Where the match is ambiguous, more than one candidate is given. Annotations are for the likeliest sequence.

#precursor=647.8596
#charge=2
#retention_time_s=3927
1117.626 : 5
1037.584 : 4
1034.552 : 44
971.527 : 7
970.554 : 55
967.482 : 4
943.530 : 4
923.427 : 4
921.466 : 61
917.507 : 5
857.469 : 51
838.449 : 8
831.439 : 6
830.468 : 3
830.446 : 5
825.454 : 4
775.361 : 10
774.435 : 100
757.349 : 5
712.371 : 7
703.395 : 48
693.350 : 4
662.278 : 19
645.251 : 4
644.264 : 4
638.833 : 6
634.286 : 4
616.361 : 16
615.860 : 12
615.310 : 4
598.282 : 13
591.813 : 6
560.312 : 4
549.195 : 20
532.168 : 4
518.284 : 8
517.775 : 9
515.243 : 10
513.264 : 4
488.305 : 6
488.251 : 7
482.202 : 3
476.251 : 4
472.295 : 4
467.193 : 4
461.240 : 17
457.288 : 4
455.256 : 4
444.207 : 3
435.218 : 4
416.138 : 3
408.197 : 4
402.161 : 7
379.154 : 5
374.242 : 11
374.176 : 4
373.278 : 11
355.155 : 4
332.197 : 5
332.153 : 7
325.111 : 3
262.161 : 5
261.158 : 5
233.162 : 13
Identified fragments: 373.278 y(3) +IIK; 488.305 y(4) +D; 616.361 y(5) +Q; 703.395 y(6) +S; 774.435 y(7) +A; 921.466 y(8) +M(ox); 461.240 y(8)²⁺; 1034.552 y(9) +L; 517.775 y(9)²⁺; 261.158 b(2) +LF; 374.242 b(3) +L; 857.469 y(8)-CH4SO; 970.554 y(9)-CH4SO; 1117.626 y(10)-CH4SO; 233.162 a(2); 402.161 int ASQD; 444.207 int SQDI
Proposed sequence: LFLM(ox)ASQDIIK
Reliability: 99%
Competing matches: none close
Mass error: +3.4 ppm
Share of listed intensity explained: 62%
Backbone bonds with an ion: 7 of 10
Neutral mass: 1293.705 Da

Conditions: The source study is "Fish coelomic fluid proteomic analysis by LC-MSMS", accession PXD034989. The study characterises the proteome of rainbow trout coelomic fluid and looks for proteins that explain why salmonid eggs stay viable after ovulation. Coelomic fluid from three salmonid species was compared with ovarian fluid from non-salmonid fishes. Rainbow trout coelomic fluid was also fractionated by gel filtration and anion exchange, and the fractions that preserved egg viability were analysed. The peptides come from proteins digested with trypsin. Note that the instrument was timsTOF Pro.